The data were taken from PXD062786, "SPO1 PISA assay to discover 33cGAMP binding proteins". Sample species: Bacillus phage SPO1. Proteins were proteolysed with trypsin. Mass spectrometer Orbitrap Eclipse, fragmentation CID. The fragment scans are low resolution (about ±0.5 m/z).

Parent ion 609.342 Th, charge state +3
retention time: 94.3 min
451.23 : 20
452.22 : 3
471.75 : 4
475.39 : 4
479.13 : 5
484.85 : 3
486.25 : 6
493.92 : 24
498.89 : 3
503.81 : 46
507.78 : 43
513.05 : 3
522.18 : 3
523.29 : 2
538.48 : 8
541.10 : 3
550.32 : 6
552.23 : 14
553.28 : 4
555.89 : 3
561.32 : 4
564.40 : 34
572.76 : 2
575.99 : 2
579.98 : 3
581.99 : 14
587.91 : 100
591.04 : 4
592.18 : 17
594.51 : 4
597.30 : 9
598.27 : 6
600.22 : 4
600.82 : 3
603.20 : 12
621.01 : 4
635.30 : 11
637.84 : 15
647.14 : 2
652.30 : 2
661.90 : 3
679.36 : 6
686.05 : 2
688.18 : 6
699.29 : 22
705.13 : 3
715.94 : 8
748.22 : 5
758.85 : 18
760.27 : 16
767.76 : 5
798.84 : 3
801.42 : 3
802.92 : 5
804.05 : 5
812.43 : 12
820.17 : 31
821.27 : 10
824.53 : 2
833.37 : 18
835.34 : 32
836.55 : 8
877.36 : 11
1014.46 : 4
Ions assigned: y1+ at 451.23 | y2+ at 552.23 | y3+ at 699.29 | y4+ at 812.43 | y6++ at 503.81 | y7++ at 561.32 | b6+ at 877.36 | b7+ at 1014.46 | b7++ at 507.78 | b8++ at 564.40 | b9++ at 637.84 | precursor-H2O+++ at 603.20 | y1+ M+1 at 452.22 | y2+ M+1 at 553.28
Best hit: [TMTpro]-GPFVDGHLM[Oxidation]TK[TMTpro] (0.99)
Explained intensity: 35%
Bond coverage: 7 of 10
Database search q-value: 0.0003
Neutral mass: 1825.004 Da